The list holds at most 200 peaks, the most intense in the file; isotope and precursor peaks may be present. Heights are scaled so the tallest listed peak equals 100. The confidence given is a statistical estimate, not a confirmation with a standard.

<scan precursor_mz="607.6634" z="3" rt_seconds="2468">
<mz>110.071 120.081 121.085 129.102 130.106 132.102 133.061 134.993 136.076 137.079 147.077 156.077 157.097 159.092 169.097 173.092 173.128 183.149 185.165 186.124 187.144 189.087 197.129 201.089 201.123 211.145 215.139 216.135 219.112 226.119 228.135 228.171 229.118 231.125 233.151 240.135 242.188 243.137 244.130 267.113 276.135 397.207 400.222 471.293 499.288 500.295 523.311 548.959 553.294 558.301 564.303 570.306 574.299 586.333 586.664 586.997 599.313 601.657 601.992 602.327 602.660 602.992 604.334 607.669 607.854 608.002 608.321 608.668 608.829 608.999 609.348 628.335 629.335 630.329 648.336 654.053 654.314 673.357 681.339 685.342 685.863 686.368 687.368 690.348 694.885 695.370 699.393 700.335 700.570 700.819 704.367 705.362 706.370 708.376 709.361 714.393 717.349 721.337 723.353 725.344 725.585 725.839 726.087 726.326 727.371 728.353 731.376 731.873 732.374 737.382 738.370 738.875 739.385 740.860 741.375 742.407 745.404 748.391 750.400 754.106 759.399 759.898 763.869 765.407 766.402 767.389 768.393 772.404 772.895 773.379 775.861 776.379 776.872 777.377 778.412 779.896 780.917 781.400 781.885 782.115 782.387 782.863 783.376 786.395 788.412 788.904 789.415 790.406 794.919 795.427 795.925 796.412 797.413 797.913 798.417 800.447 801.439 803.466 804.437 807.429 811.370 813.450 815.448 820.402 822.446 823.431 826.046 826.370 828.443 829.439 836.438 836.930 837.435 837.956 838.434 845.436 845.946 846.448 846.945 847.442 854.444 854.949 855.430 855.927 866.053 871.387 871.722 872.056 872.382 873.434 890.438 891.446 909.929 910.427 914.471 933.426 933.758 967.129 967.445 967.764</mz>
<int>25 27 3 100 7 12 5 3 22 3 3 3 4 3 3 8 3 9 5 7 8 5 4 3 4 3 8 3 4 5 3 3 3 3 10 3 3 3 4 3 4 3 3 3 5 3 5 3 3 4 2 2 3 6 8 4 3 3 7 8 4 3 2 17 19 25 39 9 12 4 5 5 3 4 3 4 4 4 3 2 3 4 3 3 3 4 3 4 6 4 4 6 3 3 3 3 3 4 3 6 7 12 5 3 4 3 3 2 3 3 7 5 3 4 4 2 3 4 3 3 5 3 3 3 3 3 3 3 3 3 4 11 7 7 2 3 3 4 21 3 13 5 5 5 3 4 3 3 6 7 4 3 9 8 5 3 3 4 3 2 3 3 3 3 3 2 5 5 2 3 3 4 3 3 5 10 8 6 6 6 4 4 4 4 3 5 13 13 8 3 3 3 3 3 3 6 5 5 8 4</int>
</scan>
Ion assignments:
  132.102 y1
  233.151 y2
  803.466 y7
  704.367 y13²⁺
  797.413 y15²⁺
  228.171 b2
  648.336 b6
  705.362 b7
  776.379 b8
  890.438 b9
  574.299 b11²⁺
  694.885 b13²⁺
  759.399 b14²⁺
  794.919 b15²⁺
  845.436 b16²⁺
  215.139 y2-H2O
  695.370 y13-H2O²⁺
  788.412 y15-H2O²⁺
  788.904 y15-NH3²⁺
  838.434 y16-NH3²⁺
  211.145 b2-NH3
  397.207 b4-NH3
  630.329 b6-H2O
  685.863 b13-H2O²⁺
  686.368 b13-NH3²⁺
  750.400 b14-H2O²⁺
  786.395 b15-NH3²⁺
  836.438 b16-H2O²⁺
  836.930 b16-NH3²⁺
  601.657 precursor-H2O³⁺
  601.992 precursor-NH3³⁺
  120.081 immonium F
  121.085 immonium F 13C
  602.327 precursor-NH3³⁺ 13C
  602.660 precursor-NH3³⁺ 13C2
  602.992 precursor-NH3³⁺ 13C3
  706.370 b7 13C
  759.898 b14²⁺ 13C
  777.377 b8 13C
  795.427 b15²⁺ 13C
  795.925 b15²⁺ 13C2
  797.913 y15²⁺ 13C
  798.417 y15²⁺ 13C2
  837.435 b16-NH3²⁺ 13C
  891.446 b9 13C
Proposed peptide: KVGEFSGANKEKLEATI
Match confidence: very high
Alternatives: nothing close
Modifications: none
Molecular formula: C80H133N21O27
Mass error: +0.2 ppm
Bond coverage: 12 of 16
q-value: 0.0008
Source protein: Thioredoxin (TXN, P10599)
Species: Homo sapiens
Measured neutral mass: 1819.968 Da
Order not shown by the fragments: K1-V2, G3-E4, F5-S6, K12-L13

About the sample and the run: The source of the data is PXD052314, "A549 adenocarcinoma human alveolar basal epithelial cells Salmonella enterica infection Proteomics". Organisms in this study: Escherichia coli and Homo sapiens. Sample conditions: strain: A549; material: cells. No digest: the peptides were measured without adding a protease. Fragmentation was carried out by HCD, with Orbitrap Exploris 480 as the instrument.